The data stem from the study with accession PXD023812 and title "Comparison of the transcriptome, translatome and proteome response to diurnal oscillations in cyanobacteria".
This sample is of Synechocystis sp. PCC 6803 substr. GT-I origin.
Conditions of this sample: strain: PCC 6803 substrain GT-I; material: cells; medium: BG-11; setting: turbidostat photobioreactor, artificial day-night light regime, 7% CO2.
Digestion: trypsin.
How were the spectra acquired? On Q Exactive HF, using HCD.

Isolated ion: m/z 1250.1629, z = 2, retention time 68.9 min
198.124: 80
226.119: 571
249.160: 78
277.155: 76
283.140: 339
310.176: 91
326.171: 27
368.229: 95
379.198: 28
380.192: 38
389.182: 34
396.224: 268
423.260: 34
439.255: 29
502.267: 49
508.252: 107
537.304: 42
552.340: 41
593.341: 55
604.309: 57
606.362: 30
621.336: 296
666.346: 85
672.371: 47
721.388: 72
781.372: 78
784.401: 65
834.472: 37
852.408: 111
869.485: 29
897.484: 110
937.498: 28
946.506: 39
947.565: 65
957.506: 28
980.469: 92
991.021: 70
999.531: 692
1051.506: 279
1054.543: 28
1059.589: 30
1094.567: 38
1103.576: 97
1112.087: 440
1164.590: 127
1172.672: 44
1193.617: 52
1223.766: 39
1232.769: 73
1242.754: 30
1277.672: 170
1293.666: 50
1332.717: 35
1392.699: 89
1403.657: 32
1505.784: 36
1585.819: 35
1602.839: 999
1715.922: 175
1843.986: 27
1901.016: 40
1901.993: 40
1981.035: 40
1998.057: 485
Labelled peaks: 310.18 (y2) | 423.26 (y3) | 537.30 (y4) | 666.35 (y5) | 781.37 (y6) | 852.41 (y7) | 980.47 (y8) | 1051.51 (y9) | 1164.59 (y10) | 1277.67 (y11) | 1392.70 (y12) | 1505.78 (y13) | 1602.84 (y14) | 1715.92 (y15) | 1843.99 (y16) | 1901.02 (y17) | 1998.06 (y18) | 999.53 (y18++) | 1112.09 (y20++) | 1193.62 (y21++) | 277.16 (b2) | 502.27 (b4) | 784.40 (b7) | 897.48 (b8) | 1585.82 (y14-NH3) | 1981.04 (y18-NH3) | 991.02 (y18-NH3++) | 1103.58 (y20-NH3++) | 249.16 (a2) | 869.49 (a8) | 198.12 (int PQ-CO) | 226.12 (int PQ) | 283.14 (int QPG) | 326.17 (int PLD) | 380.19 (int PQPG) | 389.18 (int YPQ) | 396.22 (int PGQL) | 439.26 (int LPLD) | 508.25 (int PQPGQ) | 552.34 (int PLDLI) | 606.36 (int PGQLPL) | 621.34 (int PQPGQL)
Peptide matches:
1) LYPQPGQLPLDLIAQADENLYK (0.99)
Modifications: none | Formula: C115H179N27O35 | Monoisotopic mass: 2498.3057 Da | Precursor error: +2.2 ppm | Observed mass: 2498.311 Da | Residues the ladder does not order: P3-Q4, Y21-K22